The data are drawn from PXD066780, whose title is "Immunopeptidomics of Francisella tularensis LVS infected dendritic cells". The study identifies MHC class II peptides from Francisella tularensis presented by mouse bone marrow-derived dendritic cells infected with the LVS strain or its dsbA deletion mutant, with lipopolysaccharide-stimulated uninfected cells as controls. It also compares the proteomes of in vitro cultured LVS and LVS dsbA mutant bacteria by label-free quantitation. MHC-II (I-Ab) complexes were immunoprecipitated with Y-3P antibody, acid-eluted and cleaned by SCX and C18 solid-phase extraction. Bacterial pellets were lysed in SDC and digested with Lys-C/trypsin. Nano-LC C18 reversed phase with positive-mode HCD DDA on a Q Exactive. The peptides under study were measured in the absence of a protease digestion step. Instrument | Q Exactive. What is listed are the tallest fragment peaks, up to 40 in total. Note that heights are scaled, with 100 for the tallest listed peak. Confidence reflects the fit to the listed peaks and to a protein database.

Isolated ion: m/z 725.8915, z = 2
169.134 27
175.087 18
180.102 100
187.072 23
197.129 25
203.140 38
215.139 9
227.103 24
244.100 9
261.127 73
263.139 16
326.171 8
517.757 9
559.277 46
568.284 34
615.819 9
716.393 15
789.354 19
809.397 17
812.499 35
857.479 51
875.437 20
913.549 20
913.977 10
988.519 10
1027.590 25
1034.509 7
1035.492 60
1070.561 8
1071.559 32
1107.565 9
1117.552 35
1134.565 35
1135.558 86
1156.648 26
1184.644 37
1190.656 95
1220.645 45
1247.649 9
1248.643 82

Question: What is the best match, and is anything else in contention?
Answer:
1) LM[+15.9949]YNTPRAATIIA: firm

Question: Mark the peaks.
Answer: 197.129 (b2-CH4SO); 203.140 (y2); 215.139 (internal TI); 261.127 (b2); 517.757 (b9++); 559.277 (b10-H2O++); 568.284 (b10++); 615.819 (b11-H2O++); 812.499 (y8); 913.549 (y9); 1027.590 (y10); 1034.509 (b9); 1071.559 (b10-CH4SO); 1107.565 (a10); 1117.552 (b10-H2O); 1135.558 (b10); 1184.644 (b11-CH4SO); 1190.656 (y11); 1220.645 (a11); 1248.643 (b11)

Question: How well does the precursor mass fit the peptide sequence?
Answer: Theoretical m/z 725.8898; mass error +2.4 ppm.

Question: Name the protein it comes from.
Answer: cAMP-dependent protein kinase type II-alpha regulatory subunit (Prkar2a, P12367, Mus musculus), residues 208 to 220.

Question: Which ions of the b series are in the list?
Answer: b2, b9, b10 and b11.

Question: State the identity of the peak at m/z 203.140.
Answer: The ion observed at m/z 203.140 is y2. It represents the last 2 residues (IA), charge 1+.